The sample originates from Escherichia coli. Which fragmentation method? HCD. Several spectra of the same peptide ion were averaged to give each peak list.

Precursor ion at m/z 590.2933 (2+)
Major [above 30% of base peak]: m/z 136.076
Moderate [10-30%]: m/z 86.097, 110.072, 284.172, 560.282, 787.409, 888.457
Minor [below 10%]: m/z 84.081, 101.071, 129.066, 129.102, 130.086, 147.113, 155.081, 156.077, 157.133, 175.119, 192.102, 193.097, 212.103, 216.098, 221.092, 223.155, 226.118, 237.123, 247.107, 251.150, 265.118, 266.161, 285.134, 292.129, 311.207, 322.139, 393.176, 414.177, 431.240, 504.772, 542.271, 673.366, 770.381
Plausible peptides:
1) AGYTNIEFHK, 0.99
PTMs: none; Elemental formula: C54H78N14O16; Calculated mass: 1178.5720 Da; Bond coverage: 8 of 9
Labelled peaks:
84.081 imm(K-NH3)
86.097 imm(L/I)
101.071 a(2)
110.072 imm(H)
129.066 b(2)
129.102 y(1)-H2O
130.086 y(1)-NH3
136.076 imm(Y)
147.113 y(1)
193.097 internal GY-CO
216.098 internal TN
221.092 internal GY
237.123 internal YT-CO
247.107 internal YT-H2O
265.118 internal YT
266.161 y(2)-H2O
284.172 y(2)
285.134 internal FH
292.129 b(3)
322.139 internal GYT
393.176 b(4)
414.177 internal EFH
431.240 y(3)
542.271 y(4)-H2O
560.282 y(4)
673.366 y(5)
770.381 y(6)-NH3
787.409 y(6)
888.457 y(7)